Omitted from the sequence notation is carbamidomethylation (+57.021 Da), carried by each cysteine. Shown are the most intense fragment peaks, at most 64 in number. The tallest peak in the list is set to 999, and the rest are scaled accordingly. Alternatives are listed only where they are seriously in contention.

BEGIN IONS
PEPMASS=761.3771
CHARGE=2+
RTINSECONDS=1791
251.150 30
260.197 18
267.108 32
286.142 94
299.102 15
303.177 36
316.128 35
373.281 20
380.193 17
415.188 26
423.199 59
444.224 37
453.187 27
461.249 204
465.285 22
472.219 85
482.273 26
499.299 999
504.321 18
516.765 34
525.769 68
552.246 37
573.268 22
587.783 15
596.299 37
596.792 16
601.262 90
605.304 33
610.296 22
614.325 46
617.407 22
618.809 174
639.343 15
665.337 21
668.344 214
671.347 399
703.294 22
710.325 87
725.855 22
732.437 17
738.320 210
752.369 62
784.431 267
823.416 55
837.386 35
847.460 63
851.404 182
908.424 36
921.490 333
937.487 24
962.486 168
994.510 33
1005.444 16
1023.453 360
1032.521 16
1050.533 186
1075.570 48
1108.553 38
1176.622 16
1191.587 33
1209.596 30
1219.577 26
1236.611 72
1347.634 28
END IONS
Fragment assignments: 303.177 is y2; 499.299 is y4; 614.325 is y5; 671.347 is y6; 784.431 is y7; 921.490 is y8; 461.249 is y8++; 1050.533 is y9; 525.769 is y9++; 1236.611 is y10; 618.809 is y10++; 668.344 is y11++; 725.855 is y12++; 286.142 is b3; 472.219 is b4; 601.262 is b5; 738.320 is b6; 851.404 is b7; 908.424 is b8; 1023.453 is b9; 1219.577 is b11; 610.296 is b11++; 1347.634 is b12; 482.273 is y4-NH3; 1032.521 is y9-H2O; 516.765 is y9-H2O++; 1005.444 is b9-H2O; 444.224 is a4; 573.268 is a5; 710.325 is a6; 752.369 is precursor-H2O++; 251.150 is HL internal; 267.108 is EH internal; 316.128 is WE internal; 380.193 is EHL internal; 423.199 is HLGD internal; 453.187 is WEH internal
Suggested sequence: ADVWEHLGDPVQR
Assignment confidence: 0.99
PTMs: none
Molecular formula: C67H100N20O21
Monoisotopic mass: 1520.7372 Da
Protein match: Tetratricopeptide repeat protein (MXAN_3218, Q1D7F6)
Taxon: Myxococcus xanthus
Neutral mass: 1520.740 Da
Termini: one end was not made by the enzyme
Order taken from the database: P10-V11

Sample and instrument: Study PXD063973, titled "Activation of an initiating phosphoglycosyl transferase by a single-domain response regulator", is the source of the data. Material from Myxococcus xanthus DK 1622 was analysed. Experimental condition: strain: DK1622 background; material: cells. The proteins underwent trypsin digestion. Acquisition details: instrument Orbitrap Exploris 480, fragmentation HCD.